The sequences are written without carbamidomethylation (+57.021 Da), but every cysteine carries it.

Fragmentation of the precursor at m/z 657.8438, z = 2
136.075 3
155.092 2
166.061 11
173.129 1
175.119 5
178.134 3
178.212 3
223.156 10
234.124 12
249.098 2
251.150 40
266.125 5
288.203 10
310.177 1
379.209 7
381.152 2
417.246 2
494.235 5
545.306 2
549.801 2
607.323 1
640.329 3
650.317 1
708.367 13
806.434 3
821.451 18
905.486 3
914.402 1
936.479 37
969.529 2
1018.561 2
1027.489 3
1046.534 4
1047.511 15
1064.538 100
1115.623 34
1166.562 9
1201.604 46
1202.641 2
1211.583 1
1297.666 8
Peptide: LHQDIYQEIR
Confidence: firm, 99%
Molecular formula: C58H91N17O18; Error: +0.2 ppm; Backbone bonds with an ion: 9 of 9; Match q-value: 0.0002; Residues whose order the peaks leave open: none
Ions assigned:
- 136.08: imm Y
- 175.12: y1
- 223.16: a2
- 251.15: b2
- 266.13: int. HQ
- 288.20: y2
- 379.21: b3
- 381.15: int. HQD
- 417.25: y3
- 494.24: b4
- 545.31: y4
- 607.32: b5
- 708.37: y5
- 821.45: y6
- 936.48: y7
- 1027.49: b8
- 1046.53: y8-H2O
- 1047.51: y8-NH3
- 1064.54: y8
- 1201.60: y9

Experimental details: The study's record names Spodoptera frugiperda and Trichoplusia ni. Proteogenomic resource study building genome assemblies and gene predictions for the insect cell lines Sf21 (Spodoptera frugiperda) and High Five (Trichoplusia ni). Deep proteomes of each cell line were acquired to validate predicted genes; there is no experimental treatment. Sample details: strain: High Five; material: cells; extract: tryptic peptides, high pH reversed-phase prefractionated; method: MaxQuant Andromeda peak list, HCD FTMS. Proteins were cut into peptides with trypsin. Where isotope peaks gave a fragment's charge, it was converted to its singly charged m/z.